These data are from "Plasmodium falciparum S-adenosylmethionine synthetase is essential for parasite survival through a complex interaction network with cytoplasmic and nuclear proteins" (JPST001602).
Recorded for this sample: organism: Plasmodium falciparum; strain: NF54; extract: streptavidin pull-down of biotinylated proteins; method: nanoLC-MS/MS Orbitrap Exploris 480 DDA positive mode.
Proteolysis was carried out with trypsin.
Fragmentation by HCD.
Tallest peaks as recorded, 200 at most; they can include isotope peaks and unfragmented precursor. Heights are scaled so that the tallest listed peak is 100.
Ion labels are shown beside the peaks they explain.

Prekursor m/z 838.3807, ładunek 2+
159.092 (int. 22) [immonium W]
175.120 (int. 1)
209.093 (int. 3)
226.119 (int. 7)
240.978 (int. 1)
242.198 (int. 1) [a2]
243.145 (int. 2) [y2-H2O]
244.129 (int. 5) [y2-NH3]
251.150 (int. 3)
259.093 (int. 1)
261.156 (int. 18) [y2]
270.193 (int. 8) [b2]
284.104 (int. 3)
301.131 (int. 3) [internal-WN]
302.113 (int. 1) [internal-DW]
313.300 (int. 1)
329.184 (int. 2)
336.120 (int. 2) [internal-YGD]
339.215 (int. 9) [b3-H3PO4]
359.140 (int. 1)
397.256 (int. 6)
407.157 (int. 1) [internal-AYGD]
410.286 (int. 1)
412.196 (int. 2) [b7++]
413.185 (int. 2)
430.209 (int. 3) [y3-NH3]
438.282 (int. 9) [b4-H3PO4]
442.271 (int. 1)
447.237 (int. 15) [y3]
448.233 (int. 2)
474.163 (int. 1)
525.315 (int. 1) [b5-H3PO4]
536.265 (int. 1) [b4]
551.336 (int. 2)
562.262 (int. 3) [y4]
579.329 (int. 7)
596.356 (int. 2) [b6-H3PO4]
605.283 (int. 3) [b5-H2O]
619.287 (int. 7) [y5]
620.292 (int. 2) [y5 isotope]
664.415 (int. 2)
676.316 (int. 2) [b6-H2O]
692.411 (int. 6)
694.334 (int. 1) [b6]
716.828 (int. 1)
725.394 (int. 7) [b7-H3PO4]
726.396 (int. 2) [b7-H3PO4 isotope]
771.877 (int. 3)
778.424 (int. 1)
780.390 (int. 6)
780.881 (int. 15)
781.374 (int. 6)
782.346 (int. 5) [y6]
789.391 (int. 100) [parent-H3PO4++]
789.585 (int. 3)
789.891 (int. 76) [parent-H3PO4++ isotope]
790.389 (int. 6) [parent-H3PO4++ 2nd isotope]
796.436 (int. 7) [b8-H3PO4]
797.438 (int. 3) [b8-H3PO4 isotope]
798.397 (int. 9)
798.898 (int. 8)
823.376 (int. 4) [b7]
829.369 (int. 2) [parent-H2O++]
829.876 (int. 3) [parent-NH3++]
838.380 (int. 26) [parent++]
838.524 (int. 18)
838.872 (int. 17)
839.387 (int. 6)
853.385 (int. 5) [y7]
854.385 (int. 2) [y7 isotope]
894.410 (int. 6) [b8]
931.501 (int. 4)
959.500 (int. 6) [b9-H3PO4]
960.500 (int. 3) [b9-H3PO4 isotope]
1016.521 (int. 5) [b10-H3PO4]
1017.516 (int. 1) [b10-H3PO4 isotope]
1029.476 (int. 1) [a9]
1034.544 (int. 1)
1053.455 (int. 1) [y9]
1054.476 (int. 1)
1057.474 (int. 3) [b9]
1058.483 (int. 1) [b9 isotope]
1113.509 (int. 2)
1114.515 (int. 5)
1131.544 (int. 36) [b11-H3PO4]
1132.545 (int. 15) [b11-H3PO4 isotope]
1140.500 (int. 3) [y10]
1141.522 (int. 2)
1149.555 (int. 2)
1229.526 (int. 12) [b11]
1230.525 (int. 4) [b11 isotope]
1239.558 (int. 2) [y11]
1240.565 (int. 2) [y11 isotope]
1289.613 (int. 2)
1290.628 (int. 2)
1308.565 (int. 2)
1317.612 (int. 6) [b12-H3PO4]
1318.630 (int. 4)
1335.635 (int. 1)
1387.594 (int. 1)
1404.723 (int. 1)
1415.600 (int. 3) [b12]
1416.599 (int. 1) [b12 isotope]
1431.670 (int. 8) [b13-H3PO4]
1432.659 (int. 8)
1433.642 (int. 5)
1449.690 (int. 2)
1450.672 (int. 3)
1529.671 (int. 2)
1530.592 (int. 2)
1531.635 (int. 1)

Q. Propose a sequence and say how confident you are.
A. RLS(+79.97)VSAEAYGDWNK (99%)

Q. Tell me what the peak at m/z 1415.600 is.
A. m/z 1415.600: b12, the first 12 residues (RLSVSAEAYGDW), charge 1+.

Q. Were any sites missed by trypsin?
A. 1, namely after R1.